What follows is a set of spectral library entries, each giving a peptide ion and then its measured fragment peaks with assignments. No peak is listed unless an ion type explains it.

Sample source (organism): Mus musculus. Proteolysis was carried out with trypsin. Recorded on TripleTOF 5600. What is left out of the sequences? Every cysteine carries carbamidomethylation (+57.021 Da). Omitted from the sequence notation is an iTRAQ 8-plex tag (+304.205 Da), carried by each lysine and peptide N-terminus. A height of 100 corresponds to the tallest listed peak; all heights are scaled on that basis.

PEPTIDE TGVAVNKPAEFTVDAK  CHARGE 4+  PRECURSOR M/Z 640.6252
231.111 : 11 = int(FT-H2O), 249.123 : 11 = int(FT), 298.137 : 38 = int(PAE),
406.255 : 24 = b1, 445.207 : 13 = int(PAEF), 445.266 : 15 = b2-H2O,
451.313 : 63 = y1, 463.279 : 70 = b2, 522.352 : 61 = y2,
534.349 : 24 = a3, 547.346 : 20 = int(NK), 562.348 : 86 = b3,
633.383 : 100 = b4, 637.378 : 69 = y3, 732.447 : 48 = b5,
736.448 : 21 = y4, 837.496 : 12 = y5, 846.493 : 30 = b6,
903.516 : 9 = b12-H2O^2+, 1575.921 : 17 = b10
Confidence: 0.99

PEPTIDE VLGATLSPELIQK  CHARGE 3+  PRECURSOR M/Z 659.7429
305.210 : 52 = cleaved tag, 314.133 : 17 = int(SPE), 340.188 : 35 = int(PEL),
403.278 : 12 = y4^2+, 404.277 : 56 = b1, 451.318 : 100 = y1,
517.358 : 33 = b2, 562.347 : 34 = y2-NH3, 574.378 : 27 = b3,
579.369 : 32 = y2, 617.429 : 22 = a4, 645.430 : 12 = b4,
692.464 : 34 = y3, 728.459 : 52 = b5-H2O, 746.480 : 27 = b5,
805.553 : 13 = y4, 841.543 : 25 = b6-H2O, 859.548 : 22 = b6,
928.583 : 15 = b7-H2O, 946.582 : 39 = b7, 1031.621 : 21 = y6,
1172.689 : 22 = b9
Confidence: 0.99

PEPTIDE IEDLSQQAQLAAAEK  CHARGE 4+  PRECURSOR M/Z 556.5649
101.071 : 6 = imm. Q, 102.054 : 3 = imm. E, 172.109 : 3 = int(QA-CO),
173.091 : 5 = int(AE-CO), 183.076 : 5 = int(AE-H2O), 185.128 : 3 = int(LA),
200.103 : 13 = int(QA), 201.087 : 3 = int(AE), 201.122 : 4 = int(LS),
216.097 : 9 = int(SQ), 227.066 : 4 = int(ED-H2O), 245.077 : 4 = int(ED),
257.125 : 4 = int(QQ), 305.211 : 15 = cleaved tag, 313.188 : 5 = int(AQL),
328.162 : 9 = int(QQA), 390.299 : 6 = a1, 418.295 : 41 = b1,
451.315 : 33 = y1, 519.341 : 3 = a2, 547.338 : 21 = b2,
562.349 : 9 = y2-H2O, 580.359 : 20 = y2, 651.398 : 14 = y3,
662.365 : 100 = b3, 722.437 : 11 = y4, 747.454 : 5 = a4,
775.449 : 31 = b4, 793.469 : 8 = y5, 844.471 : 17 = b5-H2O,
862.479 : 16 = b5, 906.557 : 3 = y6, 972.535 : 7 = b6-H2O,
990.539 : 11 = b6, 1118.600 : 10 = b7, 1189.636 : 4 = b8
Confidence: 0.99

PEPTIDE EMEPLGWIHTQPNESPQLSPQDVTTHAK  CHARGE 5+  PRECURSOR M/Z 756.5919
341.146 : 100 = int(PNE), 428.176 : 50 = int(PNES), 434.247 : 96 = b1,
451.315 : 54 = y1, 522.357 : 55 = y2, 565.297 : 49 = b2,
659.417 : 41 = y3, 666.333 : 28 = a3, 694.331 : 100 = b3,
760.477 : 28 = y4, 805.407 : 22 = b11-NH3^2+, 813.912 : 26 = b11^2+,
861.517 : 65 = y5, 960.585 : 33 = y6, 961.505 : 61 = b6,
1018.516 : 20 = b15-H2O^2+, 1075.600 : 28 = y7, 1147.582 : 54 = b7,
1300.710 : 50 = y9, 1387.753 : 54 = y10, 1397.708 : 45 = b9,
1480.757 : 42 = b10-H2O, 1498.763 : 26 = b10
Confidence: 0.99

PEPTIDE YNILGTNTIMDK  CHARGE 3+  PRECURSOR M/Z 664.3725
136.075 : 15 = imm. Y, 440.274 : 12 = a1, 451.317 : 53 = y1,
468.283 : 37 = b1, 566.342 : 41 = y2, 582.311 : 100 = b2,
667.408 : 28 = a3, 695.410 : 58 = b3, 697.383 : 55 = y3,
808.502 : 22 = b4, 810.476 : 14 = y4, 865.510 : 25 = b5,
1080.589 : 14 = b7, 1163.638 : 26 = b8-H2O
Confidence: 0.99